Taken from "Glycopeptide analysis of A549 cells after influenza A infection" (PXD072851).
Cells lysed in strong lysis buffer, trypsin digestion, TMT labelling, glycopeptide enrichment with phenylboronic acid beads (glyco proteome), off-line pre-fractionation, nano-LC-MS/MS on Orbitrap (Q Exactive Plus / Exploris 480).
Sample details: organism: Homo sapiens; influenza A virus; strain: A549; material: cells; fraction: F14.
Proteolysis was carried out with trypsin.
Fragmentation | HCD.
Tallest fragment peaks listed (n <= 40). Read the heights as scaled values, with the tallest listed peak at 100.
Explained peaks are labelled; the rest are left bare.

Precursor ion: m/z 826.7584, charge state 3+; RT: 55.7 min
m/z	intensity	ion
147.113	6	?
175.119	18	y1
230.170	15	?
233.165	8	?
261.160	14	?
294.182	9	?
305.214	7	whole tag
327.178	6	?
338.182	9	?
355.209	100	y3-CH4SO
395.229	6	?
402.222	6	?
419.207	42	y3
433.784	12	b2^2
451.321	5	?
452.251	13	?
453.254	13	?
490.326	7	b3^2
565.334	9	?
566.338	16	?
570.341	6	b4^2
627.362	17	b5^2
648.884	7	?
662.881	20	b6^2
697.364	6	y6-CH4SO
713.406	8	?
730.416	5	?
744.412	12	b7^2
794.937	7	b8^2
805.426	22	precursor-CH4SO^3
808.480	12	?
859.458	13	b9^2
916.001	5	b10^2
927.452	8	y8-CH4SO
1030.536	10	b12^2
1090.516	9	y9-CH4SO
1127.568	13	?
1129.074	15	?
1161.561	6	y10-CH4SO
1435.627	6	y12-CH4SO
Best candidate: [TMTpro]-K[TMTpro]EIC[Carbamidomethyl]NAYTELNDPM[Oxidation]R 0.99
Molecular formula: C93[13C]14H174N24[15N]4O34S2 | Precursor mass error: -0.2 ppm | Share of listed intensity explained: 63% | Backbone bonds with an ion: 11 of 14 | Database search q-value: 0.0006 | Observed mass: 2477.253 Da | Residues the ladder does not order: K1-E2, N11-D12, P13-M14